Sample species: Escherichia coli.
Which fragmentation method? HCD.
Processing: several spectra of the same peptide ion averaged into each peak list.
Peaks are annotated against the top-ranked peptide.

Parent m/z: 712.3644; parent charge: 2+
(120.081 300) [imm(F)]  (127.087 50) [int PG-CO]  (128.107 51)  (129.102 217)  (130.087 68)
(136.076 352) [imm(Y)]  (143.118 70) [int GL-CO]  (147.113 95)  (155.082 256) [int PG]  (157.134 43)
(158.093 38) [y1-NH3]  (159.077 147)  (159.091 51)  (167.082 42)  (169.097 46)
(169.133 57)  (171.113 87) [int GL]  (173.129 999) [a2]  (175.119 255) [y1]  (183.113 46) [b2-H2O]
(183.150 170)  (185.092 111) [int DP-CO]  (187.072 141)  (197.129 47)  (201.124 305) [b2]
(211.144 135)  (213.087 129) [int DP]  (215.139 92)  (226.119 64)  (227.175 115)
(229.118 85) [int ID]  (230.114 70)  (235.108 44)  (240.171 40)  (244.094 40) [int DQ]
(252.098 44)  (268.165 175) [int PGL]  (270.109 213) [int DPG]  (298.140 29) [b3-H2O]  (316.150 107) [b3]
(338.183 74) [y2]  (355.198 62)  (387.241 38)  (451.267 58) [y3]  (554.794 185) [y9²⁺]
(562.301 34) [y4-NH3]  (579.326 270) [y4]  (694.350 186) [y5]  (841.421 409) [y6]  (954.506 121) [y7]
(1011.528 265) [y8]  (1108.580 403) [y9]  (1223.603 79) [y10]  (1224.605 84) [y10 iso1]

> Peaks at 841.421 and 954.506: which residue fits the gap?
Gap of 113.085 observed, consistent with residue mass 113.084 for leucine or isoleucine (L/I).

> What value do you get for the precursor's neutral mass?
Computed: 1422.714 Da. Method: (m/z − 1.00728) × 2.

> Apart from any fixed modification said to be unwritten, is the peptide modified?
No modifications to list.

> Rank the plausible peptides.
- SIDPGLFDQLYR (99%)

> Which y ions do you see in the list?
y1, y2, y3, y4, y5, y6, y7, y8, y9 and y10.